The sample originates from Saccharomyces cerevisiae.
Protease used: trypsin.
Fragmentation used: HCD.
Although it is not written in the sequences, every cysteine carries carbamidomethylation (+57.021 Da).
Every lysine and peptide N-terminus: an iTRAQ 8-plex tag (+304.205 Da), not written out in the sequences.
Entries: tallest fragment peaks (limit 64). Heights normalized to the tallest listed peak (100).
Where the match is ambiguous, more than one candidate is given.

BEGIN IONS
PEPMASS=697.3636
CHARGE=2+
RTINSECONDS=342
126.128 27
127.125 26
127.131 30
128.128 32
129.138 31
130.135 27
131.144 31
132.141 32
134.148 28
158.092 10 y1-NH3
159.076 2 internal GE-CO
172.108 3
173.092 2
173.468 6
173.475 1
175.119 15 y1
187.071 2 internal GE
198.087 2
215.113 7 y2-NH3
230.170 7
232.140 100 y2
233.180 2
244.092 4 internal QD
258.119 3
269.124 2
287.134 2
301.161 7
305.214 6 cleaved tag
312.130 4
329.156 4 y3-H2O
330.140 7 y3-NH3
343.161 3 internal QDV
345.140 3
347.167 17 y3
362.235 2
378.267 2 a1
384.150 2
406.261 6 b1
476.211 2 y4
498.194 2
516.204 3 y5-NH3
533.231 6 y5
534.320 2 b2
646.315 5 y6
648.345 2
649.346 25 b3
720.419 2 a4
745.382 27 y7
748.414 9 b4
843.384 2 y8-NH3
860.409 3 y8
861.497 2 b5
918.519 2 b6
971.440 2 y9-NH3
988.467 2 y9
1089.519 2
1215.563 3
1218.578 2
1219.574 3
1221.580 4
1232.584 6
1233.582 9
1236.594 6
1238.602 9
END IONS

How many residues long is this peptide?
Residue count: 10.

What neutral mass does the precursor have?
The value is 1392.713 Da, the product of (m/z − 1.00728) and 2.

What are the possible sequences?
  TQDVLGEN(deam)GR - 99%

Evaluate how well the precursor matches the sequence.
The m/z calculates to 697.3649, so the error is -1.8 ppm.

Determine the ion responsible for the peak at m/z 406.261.
mz=406.261; ion=b1; description=the first residue (T), charge 1+

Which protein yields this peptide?
Small ribosomal subunit protein uS3 (RPS3, P05750), residues 55 to 64.